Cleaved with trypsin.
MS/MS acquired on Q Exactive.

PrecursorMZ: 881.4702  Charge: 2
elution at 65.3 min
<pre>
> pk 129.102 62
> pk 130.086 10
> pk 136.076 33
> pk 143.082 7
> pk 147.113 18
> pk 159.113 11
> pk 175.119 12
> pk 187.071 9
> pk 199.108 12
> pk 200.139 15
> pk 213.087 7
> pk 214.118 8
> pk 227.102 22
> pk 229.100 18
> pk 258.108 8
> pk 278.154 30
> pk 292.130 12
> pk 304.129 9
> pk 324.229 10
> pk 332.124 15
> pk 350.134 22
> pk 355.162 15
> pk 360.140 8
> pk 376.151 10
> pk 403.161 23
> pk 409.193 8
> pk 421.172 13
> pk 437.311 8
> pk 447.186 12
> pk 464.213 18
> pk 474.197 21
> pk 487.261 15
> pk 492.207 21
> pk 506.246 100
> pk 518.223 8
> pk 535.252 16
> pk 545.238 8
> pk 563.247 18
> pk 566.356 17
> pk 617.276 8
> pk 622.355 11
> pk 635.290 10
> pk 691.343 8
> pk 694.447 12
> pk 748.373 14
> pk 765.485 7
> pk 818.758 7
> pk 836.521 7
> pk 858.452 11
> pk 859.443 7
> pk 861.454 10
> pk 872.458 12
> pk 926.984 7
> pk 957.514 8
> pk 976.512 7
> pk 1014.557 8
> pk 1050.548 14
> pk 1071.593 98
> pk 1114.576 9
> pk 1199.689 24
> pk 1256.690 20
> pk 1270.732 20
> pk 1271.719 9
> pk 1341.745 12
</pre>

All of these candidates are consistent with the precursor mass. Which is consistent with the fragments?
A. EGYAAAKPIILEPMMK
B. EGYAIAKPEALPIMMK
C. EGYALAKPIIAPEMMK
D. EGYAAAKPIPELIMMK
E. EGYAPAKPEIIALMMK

(A)
Matched b and y fragment ions: 18 for A, 7 for B, 8 for C, 14 for D and 8 for E.

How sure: 99%
Assignments: 129.102: y1-H2O+; 130.086: y1-NH3+; 136.076: immonium Y; 143.082: int. AA; 147.113: y1+; 187.071: b2+; 199.108: int. EP-CO; 200.139: int. AK; 214.118: int. AAA; 227.102: int. EP; 229.100: int. PM; 278.154: y2+; 292.130: int. GYA; 324.229: int. PII; 332.124: b3-H2O+; 350.134: b3+; 360.140: int. PMM; 403.161: b4-H2O+; 409.193: y3+; 421.172: b4+; 437.311: int. PIIL; 464.213: a5+; 474.197: b5-H2O+; 492.207: b5+; 506.246: y4+; 535.252: a6+; 545.238: b6-H2O+; 563.247: b6+; 566.356: int. PIILE; 617.276: y5-H2O+; 635.290: y5+; 691.343: b7+; 748.373: y6+; 861.454: y7+; 872.458: p-H2O++; 957.514: y8-NH3+; 1014.557: b10+; 1071.593: y9+; 1199.689: y10+; 1256.690: b12+; 1270.732: y11+